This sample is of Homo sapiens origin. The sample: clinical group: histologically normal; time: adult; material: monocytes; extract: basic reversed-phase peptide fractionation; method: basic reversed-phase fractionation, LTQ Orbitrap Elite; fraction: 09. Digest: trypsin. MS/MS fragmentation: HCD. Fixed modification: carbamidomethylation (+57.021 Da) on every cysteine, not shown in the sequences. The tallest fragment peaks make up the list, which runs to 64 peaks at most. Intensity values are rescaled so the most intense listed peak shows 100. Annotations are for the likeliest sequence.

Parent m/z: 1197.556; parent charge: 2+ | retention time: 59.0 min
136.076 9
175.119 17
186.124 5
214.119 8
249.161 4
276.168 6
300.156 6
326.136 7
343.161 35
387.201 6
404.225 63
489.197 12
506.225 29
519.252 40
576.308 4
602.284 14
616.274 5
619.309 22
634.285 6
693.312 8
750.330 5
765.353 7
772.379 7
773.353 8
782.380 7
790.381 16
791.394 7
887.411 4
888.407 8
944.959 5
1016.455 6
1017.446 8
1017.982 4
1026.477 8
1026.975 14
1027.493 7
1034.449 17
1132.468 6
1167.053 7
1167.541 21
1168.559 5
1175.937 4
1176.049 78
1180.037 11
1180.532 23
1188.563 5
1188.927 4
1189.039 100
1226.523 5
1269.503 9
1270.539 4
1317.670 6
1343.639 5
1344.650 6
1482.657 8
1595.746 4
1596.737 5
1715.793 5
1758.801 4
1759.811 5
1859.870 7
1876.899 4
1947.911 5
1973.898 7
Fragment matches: y1 +R = 175.12 | y2 +T = 276.17 | y3 +Q = 404.23 | y4 +D = 519.25 | y5 +D = 634.29 | y6 +R = 790.38 | y8 +ED = 1034.45 | y11++ +VHD = 693.31 | y12++ +N = 750.33 | y14++ +YL = 888.41 | y15++ +L = 944.96 | y16++ +Y = 1026.48 | b2 +[Carbamyl]-GL = 214.12 | b3 +E = 343.16 | b4 +Y = 506.23 | b5 +L = 619.31 | b6 +Y = 782.38 | y3-NH3 = 387.20 | y5-H2O = 616.27 | y6-H2O = 772.38 | y6-NH3 = 773.35 | y7-H2O = 887.41 | y8-H2O = 1016.46 | y9-NH3 = 1132.47 | y10-NH3 = 1269.50 | y14-NH3 = 1758.80 | b11-NH3 = 1343.64 | a2 = 186.12 | precursor-H2O++ = 1188.56 | precursor-NH3++ = 1189.04 | imm. Y = 136.08 | y16++ M+1 = 1026.98 | b11-NH3 M+1 = 1344.65 | y14-NH3 M+1 = 1759.81
Top hit: [Carbamyl]-GLEYLYLNVHDEDRDDQTR (99%)
Mods: carbamylation on the N-terminus | Formula: C101H152N30O38 | Calculated monoisotopic mass: 2393.0884 Da | Matched intensity: 63% | Neutral mass: 2393.097 Da